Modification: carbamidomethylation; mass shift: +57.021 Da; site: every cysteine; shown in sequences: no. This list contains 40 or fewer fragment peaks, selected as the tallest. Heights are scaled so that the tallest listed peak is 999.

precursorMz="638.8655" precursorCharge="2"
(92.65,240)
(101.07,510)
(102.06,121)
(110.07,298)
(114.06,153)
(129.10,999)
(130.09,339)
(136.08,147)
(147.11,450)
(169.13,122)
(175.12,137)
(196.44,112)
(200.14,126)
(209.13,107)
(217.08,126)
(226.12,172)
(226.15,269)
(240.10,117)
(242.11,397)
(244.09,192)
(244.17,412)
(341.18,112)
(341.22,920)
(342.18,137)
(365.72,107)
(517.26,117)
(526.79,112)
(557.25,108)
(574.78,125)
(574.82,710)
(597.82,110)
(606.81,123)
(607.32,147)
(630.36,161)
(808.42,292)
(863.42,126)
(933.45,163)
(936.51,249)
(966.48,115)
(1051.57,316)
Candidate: KPPGPTASSLPPK (90%)
Mods: none | Monoisotopic mass: 1275.7187 Da | Error: -1.8 ppm | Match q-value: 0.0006 | Residues the ladder does not order: P3-L10
Ions assigned:
(92.65,240) = ?
(101.07,510) = ?
(102.06,121) = ?
(110.07,298) = ?
(114.06,153) = ?
(129.10,999) = y1-H2O
(130.09,339) = y1-NH3
(136.08,147) = ?
(147.11,450) = y1
(169.13,122) = ?
(175.12,137) = ?
(196.44,112) = ?
(200.14,126) = ?
(209.13,107) = b2-NH3
(217.08,126) = ?
(226.12,172) = ?
(226.15,269) = b2
(240.10,117) = ?
(242.11,397) = ?
(244.09,192) = ?
(244.17,412) = y2
(341.18,112) = ?
(341.22,920) = y3
(342.18,137) = ?
(365.72,107) = ?
(517.26,117) = ?
(526.79,112) = ?
(557.25,108) = ?
(574.78,125) = ?
(574.82,710) = y12^2+
(597.82,110) = ?
(606.81,123) = ?
(607.32,147) = ?
(630.36,161) = p-NH3^2+
(808.42,292) = ?
(863.42,126) = ?
(933.45,163) = ?
(936.51,249) = b10
(966.48,115) = ?
(1051.57,316) = y11

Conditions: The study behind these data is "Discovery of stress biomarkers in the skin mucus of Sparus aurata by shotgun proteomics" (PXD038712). The sample is from Sparus aurata. The sample: material: skin mucus; treatment: hypoxia. The protease used was trypsin. Acquired on Q Exactive.